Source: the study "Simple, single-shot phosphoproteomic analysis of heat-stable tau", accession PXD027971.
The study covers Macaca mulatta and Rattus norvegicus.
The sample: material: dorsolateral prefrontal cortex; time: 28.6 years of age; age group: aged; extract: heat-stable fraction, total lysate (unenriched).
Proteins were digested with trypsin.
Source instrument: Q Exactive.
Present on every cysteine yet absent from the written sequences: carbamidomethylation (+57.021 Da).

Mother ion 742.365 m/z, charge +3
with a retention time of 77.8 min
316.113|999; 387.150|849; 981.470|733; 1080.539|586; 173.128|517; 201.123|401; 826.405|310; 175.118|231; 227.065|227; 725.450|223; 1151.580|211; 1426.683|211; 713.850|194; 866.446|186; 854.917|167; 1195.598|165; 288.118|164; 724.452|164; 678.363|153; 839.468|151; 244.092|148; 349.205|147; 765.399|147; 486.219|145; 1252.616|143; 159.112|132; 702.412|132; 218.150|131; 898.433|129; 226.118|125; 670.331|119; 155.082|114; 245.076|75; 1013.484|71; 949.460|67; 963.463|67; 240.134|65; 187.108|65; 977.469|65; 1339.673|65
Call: SLAGTSGPGASSGPSGDHSELVVR
Estimated confidence: 99%
Next best: none close
PTMs: none
Monoisotopic mass: 2224.0720 Da
Explained intensity: 41%
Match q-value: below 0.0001
Observed mass: 2224.073 Da
Order not fixed by the main ion series: S1-L2, G4-T5, P8-A10, P14-D17, S19-V23
Peak identities: 1080.54 is y10-H2O, 173.13 is a2, 201.12 is b2, 826.41 is y17++, 175.12 is y1, 1426.68 is y14, 713.85 is y14++, 854.92 is y18++, 1195.60 is y11, 839.47 is y7, 1252.62 is y12, 702.41 is y6, 898.43 is y19++, 226.12 is internal PGA, 670.33 is y13++, 977.47 is y21++, 1339.67 is y13